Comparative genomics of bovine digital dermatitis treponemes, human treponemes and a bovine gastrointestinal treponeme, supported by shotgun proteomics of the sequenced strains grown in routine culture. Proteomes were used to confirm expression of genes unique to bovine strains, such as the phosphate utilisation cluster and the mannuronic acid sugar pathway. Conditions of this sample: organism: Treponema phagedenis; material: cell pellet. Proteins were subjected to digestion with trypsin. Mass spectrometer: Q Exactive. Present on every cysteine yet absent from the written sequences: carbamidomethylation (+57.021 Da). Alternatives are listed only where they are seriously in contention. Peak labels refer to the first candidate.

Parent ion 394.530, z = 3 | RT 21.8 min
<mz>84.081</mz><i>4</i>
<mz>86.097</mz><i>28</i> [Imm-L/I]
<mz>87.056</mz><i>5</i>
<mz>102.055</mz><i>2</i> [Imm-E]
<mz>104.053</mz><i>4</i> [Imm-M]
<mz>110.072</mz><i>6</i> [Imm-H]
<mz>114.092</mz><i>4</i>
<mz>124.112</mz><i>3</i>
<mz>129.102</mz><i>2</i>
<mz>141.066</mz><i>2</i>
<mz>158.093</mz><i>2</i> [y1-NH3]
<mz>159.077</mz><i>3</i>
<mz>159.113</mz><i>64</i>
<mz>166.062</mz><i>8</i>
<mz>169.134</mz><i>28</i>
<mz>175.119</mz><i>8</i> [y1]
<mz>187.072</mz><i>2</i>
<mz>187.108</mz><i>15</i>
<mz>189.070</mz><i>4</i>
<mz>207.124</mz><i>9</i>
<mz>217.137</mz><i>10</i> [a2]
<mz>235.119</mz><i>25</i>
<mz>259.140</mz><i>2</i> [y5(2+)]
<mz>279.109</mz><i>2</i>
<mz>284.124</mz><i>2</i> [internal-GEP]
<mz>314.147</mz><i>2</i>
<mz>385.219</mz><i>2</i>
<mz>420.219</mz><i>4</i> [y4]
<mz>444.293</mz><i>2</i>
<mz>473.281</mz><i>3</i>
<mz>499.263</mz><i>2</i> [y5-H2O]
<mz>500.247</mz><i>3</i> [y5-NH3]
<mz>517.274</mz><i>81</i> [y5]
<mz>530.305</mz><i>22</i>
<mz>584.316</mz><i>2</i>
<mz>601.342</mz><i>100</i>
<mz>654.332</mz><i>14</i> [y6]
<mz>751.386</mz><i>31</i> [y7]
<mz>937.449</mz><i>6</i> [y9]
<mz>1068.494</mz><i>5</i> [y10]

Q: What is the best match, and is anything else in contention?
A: LMGEPHPSGTR, almost certain, 99%

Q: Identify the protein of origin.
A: Alanine--tRNA ligase (alaS, A0A0B7GYM9, Treponema phagedenis), residues 53 to 63.

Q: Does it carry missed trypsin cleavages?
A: None.